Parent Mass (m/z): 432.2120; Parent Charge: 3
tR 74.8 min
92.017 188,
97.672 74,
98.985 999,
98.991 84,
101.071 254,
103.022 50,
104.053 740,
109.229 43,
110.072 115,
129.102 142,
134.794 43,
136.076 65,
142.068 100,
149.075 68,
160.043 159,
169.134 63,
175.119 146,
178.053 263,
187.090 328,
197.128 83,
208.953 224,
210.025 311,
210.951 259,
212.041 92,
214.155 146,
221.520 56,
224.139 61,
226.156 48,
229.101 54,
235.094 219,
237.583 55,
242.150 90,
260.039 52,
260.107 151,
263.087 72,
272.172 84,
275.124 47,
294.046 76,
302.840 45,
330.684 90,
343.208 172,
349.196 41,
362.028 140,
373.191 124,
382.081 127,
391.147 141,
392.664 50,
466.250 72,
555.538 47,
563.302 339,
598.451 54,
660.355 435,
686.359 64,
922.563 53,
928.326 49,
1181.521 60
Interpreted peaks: 175.119 y1 | 272.172 y2 | 466.250 y4 | 563.302 y5 | 660.355 y6 | 330.684 y6^2 | 263.087 b2 | 391.147 b3 | 235.094 a2 | 373.191 int(MQL) | 101.071 imm(Q) | 104.053 imm(M) | 110.072 imm(H)
Sequences that fit:
  MMQLMPPGHPR 99%
PTMs: none
Molecular formula: C55H91N17O13S3
Mass error: -0.2 ppm
Cleavages seen: 7 of 10
Taxon: Leishmania tarentolae
Order taken from the database: L4-M5, G8-H9

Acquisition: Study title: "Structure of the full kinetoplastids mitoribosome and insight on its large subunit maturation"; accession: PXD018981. The study covers Leishmania tarentolae and Trypanosoma cruzi cruzi. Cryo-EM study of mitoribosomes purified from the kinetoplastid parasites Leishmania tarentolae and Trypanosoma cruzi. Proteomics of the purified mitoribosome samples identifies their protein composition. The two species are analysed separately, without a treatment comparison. The proteins were cleaved with trypsin. Tandem mass spectra were obtained on Q Exactive.